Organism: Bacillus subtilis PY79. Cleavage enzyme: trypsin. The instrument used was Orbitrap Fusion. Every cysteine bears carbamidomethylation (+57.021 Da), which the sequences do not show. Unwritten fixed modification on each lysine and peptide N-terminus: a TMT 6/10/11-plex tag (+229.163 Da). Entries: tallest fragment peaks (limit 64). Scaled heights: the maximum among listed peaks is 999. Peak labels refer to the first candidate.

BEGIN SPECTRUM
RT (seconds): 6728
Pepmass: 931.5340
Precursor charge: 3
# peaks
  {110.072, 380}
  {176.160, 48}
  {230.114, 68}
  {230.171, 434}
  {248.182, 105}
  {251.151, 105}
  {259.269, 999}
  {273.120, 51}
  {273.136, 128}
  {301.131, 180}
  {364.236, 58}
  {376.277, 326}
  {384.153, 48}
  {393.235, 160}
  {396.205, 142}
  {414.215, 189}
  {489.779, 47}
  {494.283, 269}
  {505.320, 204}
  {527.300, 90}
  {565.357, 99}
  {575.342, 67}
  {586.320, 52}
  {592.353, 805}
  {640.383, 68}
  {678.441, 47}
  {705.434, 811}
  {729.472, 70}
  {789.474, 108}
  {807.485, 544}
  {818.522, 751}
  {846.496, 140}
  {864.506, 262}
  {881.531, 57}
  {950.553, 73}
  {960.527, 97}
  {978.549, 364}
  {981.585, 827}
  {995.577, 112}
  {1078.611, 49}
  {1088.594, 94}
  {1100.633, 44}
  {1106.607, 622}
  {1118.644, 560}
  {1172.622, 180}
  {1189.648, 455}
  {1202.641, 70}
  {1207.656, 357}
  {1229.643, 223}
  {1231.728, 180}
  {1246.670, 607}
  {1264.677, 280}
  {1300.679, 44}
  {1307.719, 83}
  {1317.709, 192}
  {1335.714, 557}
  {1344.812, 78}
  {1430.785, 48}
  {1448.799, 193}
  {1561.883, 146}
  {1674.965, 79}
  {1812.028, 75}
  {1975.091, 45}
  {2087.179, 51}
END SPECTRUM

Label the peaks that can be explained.
376.277,y(1) +K
505.320,y(2) +E
592.353,y(3) +S
705.434,y(4) +L
818.522,y(5) +L
981.585,y(6) +Y
1118.644,y(7) +H
1231.728,y(8) +L
1344.812,y(9) +L
2087.179,y(17)
1100.633,y(18)^2+ +L
393.235,b(1) +Y
494.283,b(2) +T
807.485,b(5) +VLT
864.506,b(6) +G
978.549,b(7) +N
1106.607,b(8) +Q
1207.656,b(9) +T
1264.677,b(10) +G
1335.714,b(11) +A
1448.799,b(12) +L
1561.883,b(13) +L
1674.965,b(14) +L
1812.028,b(15) +H
1975.091,b(16) +Y
575.342,b(3)-H2O
789.474,b(5)-H2O
846.496,b(6)-H2O
1088.594,b(8)-H2O
1189.648,b(9)-H2O
1246.670,b(10)-H2O
1317.709,b(11)-H2O
1430.785,b(12)-H2O
565.357,a(3)
950.553,a(7)
1078.611,a(8)
1307.719,a(11)
230.114,int. QT
251.151,int. LH
273.120,int. TGN
273.136,int. HY-CO
301.131,int. HY
364.236,int. LLH
414.215,int. LHY
527.300,int. LLHY
110.072,immonium H
230.171,whole tag

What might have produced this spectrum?
YTVLTGNQTGALLLHYLLSEK, very high